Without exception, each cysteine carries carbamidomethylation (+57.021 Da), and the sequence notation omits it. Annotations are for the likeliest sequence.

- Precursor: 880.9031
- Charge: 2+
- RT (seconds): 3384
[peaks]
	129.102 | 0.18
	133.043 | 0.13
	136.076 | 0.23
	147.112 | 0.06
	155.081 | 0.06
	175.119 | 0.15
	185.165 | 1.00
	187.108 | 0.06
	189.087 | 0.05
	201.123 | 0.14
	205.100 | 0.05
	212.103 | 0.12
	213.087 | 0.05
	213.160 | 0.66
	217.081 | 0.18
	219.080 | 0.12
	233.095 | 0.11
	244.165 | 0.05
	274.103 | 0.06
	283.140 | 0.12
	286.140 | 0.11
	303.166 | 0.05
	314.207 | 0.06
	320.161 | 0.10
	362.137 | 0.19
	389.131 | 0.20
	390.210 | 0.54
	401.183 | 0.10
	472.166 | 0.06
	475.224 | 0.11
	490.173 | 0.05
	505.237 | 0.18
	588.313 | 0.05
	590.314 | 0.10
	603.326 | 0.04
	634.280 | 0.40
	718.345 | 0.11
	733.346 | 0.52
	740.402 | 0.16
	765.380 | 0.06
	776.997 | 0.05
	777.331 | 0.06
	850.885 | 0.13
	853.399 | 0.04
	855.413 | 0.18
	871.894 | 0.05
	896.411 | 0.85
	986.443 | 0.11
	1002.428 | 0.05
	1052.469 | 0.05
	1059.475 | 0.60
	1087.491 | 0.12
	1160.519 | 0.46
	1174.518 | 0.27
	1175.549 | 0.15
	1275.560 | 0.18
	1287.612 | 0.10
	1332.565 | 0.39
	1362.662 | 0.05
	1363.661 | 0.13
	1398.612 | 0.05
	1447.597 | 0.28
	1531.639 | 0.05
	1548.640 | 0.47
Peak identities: y1 at 175.119 | y4 at 390.210 | y5 at 505.237 | y6 at 634.280 | y7 at 733.346 | y8 at 896.411 | y9 at 1059.475 | y10 at 1160.519 | y11 at 1275.560 | y12 at 1332.565 | y13 at 1447.597 | y14 at 1548.640 | b2 at 213.160 | b3 at 314.207 | a2 at 185.165 | precursor-H2O²⁺ at 871.894 | int TD-CO at 189.087 | int VT at 201.123 | int TD at 217.081 | int TDG at 274.103 | int TDGD at 389.131 | Y immonium at 136.076
Potential peptides:
#1 LVTDGDTYYVEDGGTR	99%
Modifications: none | Precursor mass error: +0.9 ppm | Bonds covered: 12 of 15 | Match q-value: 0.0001 | Observed mass: 1759.792 Da

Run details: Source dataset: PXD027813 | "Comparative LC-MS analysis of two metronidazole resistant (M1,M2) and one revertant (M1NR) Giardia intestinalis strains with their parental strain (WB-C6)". Sample: Giardia lamblia ATCC 50803. Recorded for this sample: material: trophozoite cells; medium: TYI-S-33; strain: WB-C6; genotype: parental, metronidazole sensitive. Proteins were subjected to digestion with trypsin. Fragment spectra were generated by HCD and measured on Q Exactive Plus.